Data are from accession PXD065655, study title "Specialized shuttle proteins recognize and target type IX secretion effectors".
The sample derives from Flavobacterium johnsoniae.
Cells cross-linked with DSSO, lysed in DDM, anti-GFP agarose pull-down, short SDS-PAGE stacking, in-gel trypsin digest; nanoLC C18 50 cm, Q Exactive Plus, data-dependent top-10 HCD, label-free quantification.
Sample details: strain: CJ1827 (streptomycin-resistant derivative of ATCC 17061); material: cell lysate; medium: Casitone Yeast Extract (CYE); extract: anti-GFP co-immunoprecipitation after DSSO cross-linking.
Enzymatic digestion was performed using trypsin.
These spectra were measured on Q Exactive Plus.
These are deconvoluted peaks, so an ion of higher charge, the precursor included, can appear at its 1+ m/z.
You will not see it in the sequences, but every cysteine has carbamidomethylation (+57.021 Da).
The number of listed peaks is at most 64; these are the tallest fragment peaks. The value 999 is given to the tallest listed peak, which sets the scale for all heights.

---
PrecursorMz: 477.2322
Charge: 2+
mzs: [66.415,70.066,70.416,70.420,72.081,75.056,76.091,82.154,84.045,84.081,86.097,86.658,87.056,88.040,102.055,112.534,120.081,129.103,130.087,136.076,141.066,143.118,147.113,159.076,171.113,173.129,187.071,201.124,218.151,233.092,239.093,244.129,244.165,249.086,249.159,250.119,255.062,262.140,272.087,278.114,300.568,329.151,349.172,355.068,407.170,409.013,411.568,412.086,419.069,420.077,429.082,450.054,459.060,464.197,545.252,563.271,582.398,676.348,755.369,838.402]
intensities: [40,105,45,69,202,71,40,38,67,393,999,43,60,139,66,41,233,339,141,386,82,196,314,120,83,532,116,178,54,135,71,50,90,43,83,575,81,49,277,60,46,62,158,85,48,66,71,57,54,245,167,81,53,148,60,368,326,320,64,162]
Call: NYIVDSDK - secure, 99%
Mods: none
Bond coverage: 6 of 7
From protein: Membrane protein insertase YidC (yidC, A0A1M5NUQ2)
Location: 589-596
Protein's organism: Flavobacterium johnsoniae
Precursor neutral mass: 952.450 Da
Order not fixed by the main ion series: N1-Y2
Assignments:
| m/z | ion |
|---|---|
| 72.081 | Imm-V |
| 84.081 | Imm-K-NH3 |
| 86.097 | Imm-L/I |
| 87.056 | a1+ |
| 88.040 | Imm-D |
| 129.103 | y1-H2O+ |
| 130.087 | y1-NH3+ |
| 136.076 | Imm-Y |
| 147.113 | y1+ |
| 244.129 | y2-H2O+ |
| 250.119 | a2+ |
| 262.140 | y2+ |
| 278.114 | b2+ |
| 349.172 | y3+ |
| 464.197 | y4+ |
| 545.252 | y5-H2O+ |
| 563.271 | y5+ |
| 676.348 | y6+ |